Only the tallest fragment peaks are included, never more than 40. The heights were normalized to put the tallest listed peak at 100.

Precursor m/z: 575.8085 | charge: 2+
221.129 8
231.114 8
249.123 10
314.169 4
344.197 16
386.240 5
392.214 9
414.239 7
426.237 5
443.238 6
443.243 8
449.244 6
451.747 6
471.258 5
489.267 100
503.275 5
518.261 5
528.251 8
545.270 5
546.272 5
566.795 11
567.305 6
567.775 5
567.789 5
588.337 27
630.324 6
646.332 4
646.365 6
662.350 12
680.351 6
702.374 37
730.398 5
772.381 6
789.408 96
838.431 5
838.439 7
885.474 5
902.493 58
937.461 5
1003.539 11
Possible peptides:
- FTLSNVPSSAK [0.99]
Elemental formula: C51H83N13O17
Precursor mass error: -0.5 ppm
Intensity explained: 78%
Precursor neutral mass: 1149.602 Da
Order not shown by the fragments: S8-K11
What each peak is: y_4 (392.214), y_5 (489.267), y_6 (588.337), y_7 (702.374), y_8 (789.408), y_9 (902.493), y_9^2 (451.747), y_10 (1003.539), b_2 (249.123), b_4 (449.244), b_6 (662.350), y_5-H2O (471.258), y_8-NH3 (772.381), y_9-NH3 (885.474), y_9-NH3^2 (443.238), b_2-H2O (231.114), b_3-H2O (344.197), b_5-H2O (545.270), a_2 (221.129)

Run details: Species sampled: Phocaeicola dorei CL02T00C15. Experimental condition: strain: CL02T00C15; medium: SAB+ broth. Proteolysis: trypsin. Acquired on timsTOF Pro.